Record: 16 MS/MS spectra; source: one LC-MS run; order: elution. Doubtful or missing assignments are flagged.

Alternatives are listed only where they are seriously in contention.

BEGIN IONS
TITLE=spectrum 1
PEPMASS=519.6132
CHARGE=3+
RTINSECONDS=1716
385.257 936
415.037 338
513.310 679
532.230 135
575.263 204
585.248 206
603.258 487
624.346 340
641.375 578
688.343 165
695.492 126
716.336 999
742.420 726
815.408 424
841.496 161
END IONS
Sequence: SSGHYALVTQQPLR
Confidence: highly likely
Lower-ranked matches: none found
Modified residues: none
Cleavages seen: 6 of 13
Stretches of unproven order: S1-A6, P12-R14
Labelled peaks: y3+ = 385.26; y4+ = 513.31; y5+ = 641.38; y6+ = 742.42; y7+ = 841.50; b6+ = 603.26; b7+ = 716.34; b8+ = 815.41; y5-NH3+ = 624.35; b6-H2O+ = 585.25; a7+ = 688.34

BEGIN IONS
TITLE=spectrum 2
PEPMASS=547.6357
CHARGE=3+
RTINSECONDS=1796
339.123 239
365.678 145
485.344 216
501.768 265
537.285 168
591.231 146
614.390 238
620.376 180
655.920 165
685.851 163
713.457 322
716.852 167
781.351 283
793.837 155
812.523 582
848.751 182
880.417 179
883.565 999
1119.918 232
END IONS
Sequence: SNEAENIAVVEKPLK
Confidence: highly likely
Lower-ranked matches: none found
Modified residues: none
Cleavages seen: 6 of 14
Stretches of unproven order: S1-A4, E5-I7, K12-K15
Labelled peaks: y4+ = 485.34; y5+ = 614.39; y6+ = 713.46; y7+ = 812.52; y8+ = 883.57; y11++ = 620.38

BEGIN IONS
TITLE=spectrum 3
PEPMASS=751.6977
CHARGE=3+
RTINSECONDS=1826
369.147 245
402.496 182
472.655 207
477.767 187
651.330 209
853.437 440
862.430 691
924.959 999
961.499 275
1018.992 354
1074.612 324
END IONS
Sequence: ESSTGSGAWSTQLVESQNEKK
Confidence: about even
Lower-ranked matches: none found
Labelled peaks: y7+ = 862.43; y8+ = 961.50; y17++ = 924.96; y19++ = 1018.99

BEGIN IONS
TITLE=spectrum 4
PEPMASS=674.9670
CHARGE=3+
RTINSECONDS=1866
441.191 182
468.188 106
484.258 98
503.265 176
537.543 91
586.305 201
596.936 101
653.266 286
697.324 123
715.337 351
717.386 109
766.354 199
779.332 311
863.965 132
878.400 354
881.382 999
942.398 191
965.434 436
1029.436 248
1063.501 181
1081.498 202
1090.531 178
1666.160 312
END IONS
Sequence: AGDHSNALDISYEM(+15.99)EAAGR
Confidence: highly likely
Lower-ranked matches: none found
Modified residues: oxidation on M14
Cleavages seen: 8 of 18
Stretches of unproven order: A1-S5, N6-A7, E13-M14, E15-R19
Labelled peaks: y5+ = 503.27; y7+ = 779.33; y8+ = 942.40; y9+ = 1029.44; b5+ = 468.19; b7+ = 653.27; b8+ = 766.35; b9+ = 881.38; b9++ = 441.19; b11+ = 1081.50; y7-CH4SO+ = 715.34; y8-CH4SO+ = 878.40; y9-CH4SO+ = 965.43; b11-H2O+ = 1063.50

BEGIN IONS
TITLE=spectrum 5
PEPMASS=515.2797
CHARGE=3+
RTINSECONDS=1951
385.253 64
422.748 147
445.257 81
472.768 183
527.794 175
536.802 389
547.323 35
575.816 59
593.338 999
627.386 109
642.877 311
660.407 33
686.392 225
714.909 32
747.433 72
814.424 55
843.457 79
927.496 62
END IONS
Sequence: DGSVLQLTAVDNRR
Confidence: almost certain
Lower-ranked matches: none found
Modified residues: none
Cleavages seen: 8 of 13
Stretches of unproven order: L7-T8, A9-D11, N12-R14
Labelled peaks: y3+ = 445.26; y8++ = 472.77; y9++ = 536.80; y10++ = 593.34; y11++ = 642.88; y12++ = 686.39; y13++ = 714.91; b8+ = 814.42; y8-NH3+ = 927.50; y9-H2O++ = 527.79

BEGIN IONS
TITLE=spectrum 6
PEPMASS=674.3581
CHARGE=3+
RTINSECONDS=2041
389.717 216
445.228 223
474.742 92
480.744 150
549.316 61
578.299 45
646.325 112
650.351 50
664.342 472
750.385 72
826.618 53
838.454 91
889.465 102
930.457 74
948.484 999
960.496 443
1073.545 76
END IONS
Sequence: NIHALDPQAIPTTAAMASAK
Confidence: highly likely
Lower-ranked matches: none found
Modified residues: none
Cleavages seen: 7 of 19
Stretches of unproven order: N1-L5, P7-Q8, P11-T12, T13-A14, A15-K20
Labelled peaks: y6+ = 578.30; y8+ = 750.39; y10+ = 948.48; y10++ = 474.74; b5+ = 549.32; b6+ = 664.34; b8+ = 889.47; b8++ = 445.23; b9+ = 960.50; b9++ = 480.74; b6-H2O+ = 646.33

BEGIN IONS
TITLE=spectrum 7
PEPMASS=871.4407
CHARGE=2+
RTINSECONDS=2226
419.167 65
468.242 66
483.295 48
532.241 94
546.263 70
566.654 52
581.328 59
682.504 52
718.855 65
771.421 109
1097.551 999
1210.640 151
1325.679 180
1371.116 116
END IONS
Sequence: IGM(+15.99)VDLPDNPDGELIK
Confidence: highly likely
Lower-ranked matches: none found
Modified residues: oxidation on M3
Cleavages seen: 4 of 15
Stretches of unproven order: I1-V4, P7-N9, P10-K16
Labelled peaks: y7+ = 771.42; y10+ = 1097.55; y11+ = 1210.64; y12+ = 1325.68; b5+ = 532.24; b6-CH4SO+ = 581.33

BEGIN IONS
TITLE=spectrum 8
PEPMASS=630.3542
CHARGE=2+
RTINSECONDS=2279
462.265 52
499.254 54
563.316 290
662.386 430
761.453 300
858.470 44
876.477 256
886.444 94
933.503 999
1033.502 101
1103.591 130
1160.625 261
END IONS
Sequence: VGGLGDVVTSLSR
Confidence: almost certain
Lower-ranked matches: none found
Modified residues: none
Cleavages seen: 8 of 12
Stretches of unproven order: G3-L4, S10-R13
Labelled peaks: y4+ = 462.27; y5+ = 563.32; y6+ = 662.39; y7+ = 761.45; y8+ = 876.48; y9+ = 933.50; y11+ = 1103.59; y12+ = 1160.63; b6+ = 499.25; y8-H2O+ = 858.47

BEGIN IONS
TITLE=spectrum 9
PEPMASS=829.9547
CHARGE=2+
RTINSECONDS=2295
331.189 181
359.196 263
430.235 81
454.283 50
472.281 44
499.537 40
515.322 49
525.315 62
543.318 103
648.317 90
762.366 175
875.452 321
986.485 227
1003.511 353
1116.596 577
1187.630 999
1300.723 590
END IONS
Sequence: STGIIAIQLNSGDELK
Confidence: highly likely
Lower-ranked matches: none found
Modified residues: none
Cleavages seen: 7 of 15
Stretches of unproven order: S1-I4, S11-K16
Labelled peaks: y6+ = 648.32; y7+ = 762.37; y8+ = 875.45; y9+ = 1003.51; y10+ = 1116.60; y11+ = 1187.63; y12+ = 1300.72; b4+ = 359.20; b5+ = 472.28; b6+ = 543.32; y9-NH3+ = 986.49; b6-H2O+ = 525.32; a6+ = 515.32

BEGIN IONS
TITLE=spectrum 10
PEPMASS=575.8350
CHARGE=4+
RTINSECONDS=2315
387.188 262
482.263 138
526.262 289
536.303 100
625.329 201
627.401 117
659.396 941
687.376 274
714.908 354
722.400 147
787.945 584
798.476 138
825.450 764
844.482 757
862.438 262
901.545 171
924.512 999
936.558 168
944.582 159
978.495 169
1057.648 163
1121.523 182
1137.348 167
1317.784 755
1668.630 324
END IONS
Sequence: LDSLALLEQPYIKDDKVIVK
Confidence: highly likely
Lower-ranked matches: none found
Modified residues: none
Cleavages seen: 5 of 19
Stretches of unproven order: L1-L4, A5-L6, E8-Q9, P10-I12, K13-K20
Labelled peaks: y8+ = 944.58; y11+ = 1317.78; y11++ = 659.40; y13++ = 787.95; y14++ = 844.48; y16++ = 936.56; y7-H2O+ = 798.48; y12-NH3++ = 714.91; b5-H2O+ = 482.26; DSLA internal = 387.19

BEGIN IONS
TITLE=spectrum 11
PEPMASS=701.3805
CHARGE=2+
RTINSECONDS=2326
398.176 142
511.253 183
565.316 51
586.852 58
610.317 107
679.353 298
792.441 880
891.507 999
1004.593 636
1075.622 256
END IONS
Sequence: GGDPALVLNNLYR
Confidence: almost certain
Lower-ranked matches: none found
Modified residues: none
Cleavages seen: 7 of 12
Stretches of unproven order: G1-D3, N10-R13
Labelled peaks: y4+ = 565.32; y5+ = 679.35; y6+ = 792.44; y7+ = 891.51; y8+ = 1004.59; y9+ = 1075.62; y10++ = 586.85; b6+ = 511.25; b7+ = 610.32

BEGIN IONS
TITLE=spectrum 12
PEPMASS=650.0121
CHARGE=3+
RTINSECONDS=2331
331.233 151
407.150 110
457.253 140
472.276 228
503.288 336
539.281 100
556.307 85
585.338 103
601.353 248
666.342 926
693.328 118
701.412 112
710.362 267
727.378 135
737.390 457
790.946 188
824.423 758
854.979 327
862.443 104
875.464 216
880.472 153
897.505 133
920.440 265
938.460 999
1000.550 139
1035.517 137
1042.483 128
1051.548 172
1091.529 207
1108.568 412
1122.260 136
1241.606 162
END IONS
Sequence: ALSNAVGNLGLNSAYGDALK
Confidence: almost certain
Lower-ranked matches: none found
Modified residues: none
Cleavages seen: 10 of 19
Stretches of unproven order: A1-V6, G7-N8, G16-D17, A18-K20
Labelled peaks: y3+ = 331.23; y5+ = 503.29; y6+ = 666.34; y7+ = 737.39; y8+ = 824.42; y9+ = 938.46; y10+ = 1051.55; y11+ = 1108.57; b6+ = 556.31; b8+ = 727.38; y9-H2O+ = 920.44; y11-NH3+ = 1091.53; b6-NH3+ = 539.28; b8-NH3+ = 710.36; b10-NH3+ = 880.47

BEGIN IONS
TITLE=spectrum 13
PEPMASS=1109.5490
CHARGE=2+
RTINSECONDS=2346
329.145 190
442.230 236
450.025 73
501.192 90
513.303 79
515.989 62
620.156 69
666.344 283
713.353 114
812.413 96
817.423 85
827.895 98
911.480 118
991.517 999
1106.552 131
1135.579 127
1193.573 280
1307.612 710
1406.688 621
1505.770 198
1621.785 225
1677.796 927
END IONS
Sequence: LVNDVGDVVNSDPEVNEYLK
Confidence: highly likely
Lower-ranked matches: none found
Modified residues: none
Cleavages seen: 9 of 19
Stretches of unproven order: L1-D4, G6-D7, P13-V15, N16-K20
Labelled peaks: y5+ = 666.34; y8+ = 991.52; y9+ = 1106.55; y10+ = 1193.57; y11+ = 1307.61; y12+ = 1406.69; y13+ = 1505.77; y15+ = 1677.80; b4+ = 442.23; b7+ = 713.35; b8+ = 812.41; b9+ = 911.48; VND internal = 329.15

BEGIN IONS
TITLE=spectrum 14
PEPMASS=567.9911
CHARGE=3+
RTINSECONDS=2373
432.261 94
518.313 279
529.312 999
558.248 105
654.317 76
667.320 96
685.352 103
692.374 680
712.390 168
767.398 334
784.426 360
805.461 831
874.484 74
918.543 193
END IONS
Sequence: LLNTENVILYPVSAR
Confidence: highly likely
Lower-ranked matches: none found
Modified residues: none
Cleavages seen: 6 of 14
Stretches of unproven order: L1-N6, V12-R15
Labelled peaks: y4+ = 432.26; y5+ = 529.31; y6+ = 692.37; y7+ = 805.46; y8+ = 918.54; b6+ = 685.35; b7+ = 784.43; b7-NH3+ = 767.40

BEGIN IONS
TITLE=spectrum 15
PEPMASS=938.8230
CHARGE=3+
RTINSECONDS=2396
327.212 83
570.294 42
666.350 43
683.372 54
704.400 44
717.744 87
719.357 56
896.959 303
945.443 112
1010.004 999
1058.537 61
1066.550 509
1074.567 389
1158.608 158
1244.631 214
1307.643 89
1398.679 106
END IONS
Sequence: LNVADGIIPEPLGGAHADPSWTSQQIK
Confidence: highly likely
Lower-ranked matches: none found
Modified residues: none
Cleavages seen: 7 of 26
Stretches of unproven order: L1-V3, A4-G6, P9-E10, P11-D18, P19-W21, T22-K27
Labelled peaks: y6+ = 704.40; y9+ = 1074.57; y17++ = 896.96; y19++ = 1010.00; y20++ = 1066.55; y24++ = 1244.63; b6+ = 570.29; b7+ = 683.37; b7-NH3+ = 666.35

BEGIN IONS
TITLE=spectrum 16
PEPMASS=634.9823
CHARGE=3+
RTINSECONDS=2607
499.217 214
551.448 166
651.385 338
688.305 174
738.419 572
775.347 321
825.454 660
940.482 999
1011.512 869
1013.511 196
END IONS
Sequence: QYVWESVADSSSYLIR
Confidence: highly likely
Lower-ranked matches: none found
Modified residues: none
Cleavages seen: 5 of 15
Stretches of unproven order: Q1-V7, S12-R16
Labelled peaks: y5+ = 651.39; y6+ = 738.42; y7+ = 825.45; y8+ = 940.48; y9+ = 1011.51; b5-H2O+ = 688.31; b6-H2O+ = 775.35

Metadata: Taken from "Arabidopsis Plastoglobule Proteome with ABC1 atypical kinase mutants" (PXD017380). The sample material stems from Arabidopsis thaliana. Conditions of this sample: strain: Col-0; time: 2.5 weeks growth; medium: soil, 16 hour photoperiod. Proteolysis: trypsin. The spectra were recorded on Q Exactive.